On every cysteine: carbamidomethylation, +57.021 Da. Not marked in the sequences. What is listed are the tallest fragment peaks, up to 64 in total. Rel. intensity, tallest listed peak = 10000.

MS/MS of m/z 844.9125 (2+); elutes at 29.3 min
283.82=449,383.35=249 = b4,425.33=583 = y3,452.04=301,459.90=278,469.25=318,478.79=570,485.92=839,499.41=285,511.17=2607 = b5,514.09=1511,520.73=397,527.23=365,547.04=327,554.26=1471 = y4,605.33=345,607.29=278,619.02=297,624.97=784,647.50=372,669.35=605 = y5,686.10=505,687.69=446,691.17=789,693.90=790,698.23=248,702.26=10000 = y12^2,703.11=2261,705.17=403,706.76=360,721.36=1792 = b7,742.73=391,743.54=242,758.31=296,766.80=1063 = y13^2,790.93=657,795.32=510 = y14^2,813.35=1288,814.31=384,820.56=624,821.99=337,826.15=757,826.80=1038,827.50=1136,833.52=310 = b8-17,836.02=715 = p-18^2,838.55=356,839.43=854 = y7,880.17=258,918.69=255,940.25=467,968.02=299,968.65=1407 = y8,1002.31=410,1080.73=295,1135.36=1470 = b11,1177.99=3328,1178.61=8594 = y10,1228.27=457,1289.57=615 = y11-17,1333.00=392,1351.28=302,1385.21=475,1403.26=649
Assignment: VGEPQPIEGLDESYR
Assignment confidence: confident, 99%
PTMs: none | Molecular formula: C73H113N19O27 | Theoretical neutral mass: 1687.8053 Da | Precursor mass error: +3.0 ppm | Explained intensity: 53% | Species: Trichococcus patagoniensis | Measured neutral mass: 1687.810 Da

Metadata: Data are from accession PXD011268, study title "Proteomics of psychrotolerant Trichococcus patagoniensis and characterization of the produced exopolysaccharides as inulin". Sampled organism(s): Trichococcus patagoniensis. Conditions of this sample: strain: DSM 18806T; material: cells; treatment: growth at 30 °C; extract: French press lysate, in-gel tryptic digest; fraction: gel slice d. Digestion protease: trypsin. Acquired on LTQ Orbitrap with CID. Fragment m/z values are accurate only to about 0.5.